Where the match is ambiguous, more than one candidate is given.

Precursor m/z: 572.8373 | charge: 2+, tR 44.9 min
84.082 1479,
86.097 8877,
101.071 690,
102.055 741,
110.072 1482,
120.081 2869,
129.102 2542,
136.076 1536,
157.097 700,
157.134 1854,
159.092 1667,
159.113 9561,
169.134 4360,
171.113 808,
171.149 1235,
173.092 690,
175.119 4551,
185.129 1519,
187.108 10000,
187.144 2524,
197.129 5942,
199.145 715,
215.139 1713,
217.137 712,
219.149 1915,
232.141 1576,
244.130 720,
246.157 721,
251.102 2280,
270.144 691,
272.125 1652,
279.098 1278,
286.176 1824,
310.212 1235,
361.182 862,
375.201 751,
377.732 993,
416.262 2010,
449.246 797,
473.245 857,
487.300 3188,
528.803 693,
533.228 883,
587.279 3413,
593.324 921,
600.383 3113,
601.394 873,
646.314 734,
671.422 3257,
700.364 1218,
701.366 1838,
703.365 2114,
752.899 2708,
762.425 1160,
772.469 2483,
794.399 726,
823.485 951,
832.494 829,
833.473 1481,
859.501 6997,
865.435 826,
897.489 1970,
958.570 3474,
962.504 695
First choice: SVVSTAIAGAIR
ID confidence: 99%
Mods: none
Chemical formula: C49H89N15O16
Theoretical neutral mass: 1143.6612 Da
Precursor mass error: -1.0 ppm
Explained intensity: 49%
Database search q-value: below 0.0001
Protein: TetR-family transcriptional regulator (FRAAL2485, Q0RMW2)
Neutral mass: 1143.660 Da
Matched peaks: y1 +R = 175.119, y4 +GAI = 416.262, y5 +A = 487.300, y6 +I = 600.383, y7 +A = 671.422, y8 +T = 772.469, y9 +S = 859.501, y10 +V = 958.570, b2 +SV = 187.108, b3 +V = 286.176, y8-H2O^2 = 377.732, a2 = 159.113, int AI-CO = 157.134, int VV-CO = 171.149, int TA = 173.092, int AI = 185.129, int VV = 199.145, immonium L/I = 86.097

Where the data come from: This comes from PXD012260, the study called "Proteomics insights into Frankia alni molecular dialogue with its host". Sample organism: Frankia alni ACN14a. Experimental condition: strain: ACN14a. Digested with trypsin. What were the spectra measured on? Q Exactive.